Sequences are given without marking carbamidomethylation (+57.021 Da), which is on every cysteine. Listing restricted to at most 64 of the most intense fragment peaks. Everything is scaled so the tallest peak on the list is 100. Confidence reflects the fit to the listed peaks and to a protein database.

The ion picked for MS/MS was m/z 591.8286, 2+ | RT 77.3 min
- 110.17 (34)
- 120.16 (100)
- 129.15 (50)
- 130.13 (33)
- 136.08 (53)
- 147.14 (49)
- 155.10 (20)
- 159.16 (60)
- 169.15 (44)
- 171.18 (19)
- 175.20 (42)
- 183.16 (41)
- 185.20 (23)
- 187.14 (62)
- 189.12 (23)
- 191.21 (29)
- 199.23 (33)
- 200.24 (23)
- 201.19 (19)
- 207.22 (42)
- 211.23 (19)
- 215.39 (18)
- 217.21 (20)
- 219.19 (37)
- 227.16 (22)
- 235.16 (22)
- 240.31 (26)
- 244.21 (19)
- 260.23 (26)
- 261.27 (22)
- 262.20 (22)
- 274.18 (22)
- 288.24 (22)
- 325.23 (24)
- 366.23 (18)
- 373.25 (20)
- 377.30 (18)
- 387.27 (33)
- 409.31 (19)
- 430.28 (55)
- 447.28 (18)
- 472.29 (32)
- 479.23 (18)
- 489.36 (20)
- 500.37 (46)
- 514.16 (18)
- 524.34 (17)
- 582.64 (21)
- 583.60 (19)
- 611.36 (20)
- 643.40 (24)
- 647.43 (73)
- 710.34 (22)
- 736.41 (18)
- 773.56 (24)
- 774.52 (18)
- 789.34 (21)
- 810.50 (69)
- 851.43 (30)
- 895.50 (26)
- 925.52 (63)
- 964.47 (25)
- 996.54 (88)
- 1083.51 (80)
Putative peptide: VSADYFLVLR, 0.99
Molecular formula: C56H87N13O15
Share of listed intensity explained: 42%
Cleavages seen: 9 of 9
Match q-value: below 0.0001
Protein: Uncharacterized protein (SPN3US_0097, G5DEJ0)
Residues: 71-80
Taxon: Salmonella phage
Order not shown by the fragments: none
Identified fragments:
120.16  immonium F
996.54  y8
1083.51  y9
647.43  y5
810.50  y6
925.52  y7
187.14  b2
159.16  a2
136.08  immonium Y
500.37  y4
169.15  b2-H2O
175.20  y1
387.27  y3
895.50  b8
288.24  y2
373.25  b4

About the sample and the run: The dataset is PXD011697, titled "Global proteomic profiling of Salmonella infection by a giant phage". Sample: Salmonella phage SPN3US. The sample: material: cells; medium: M9CA medium with glucose. Proteins were subjected to digestion with trypsin. The instrument in this experiment was Orbitrap Fusion Lumos. Expect fragment mass errors of up to 0.5 m/z.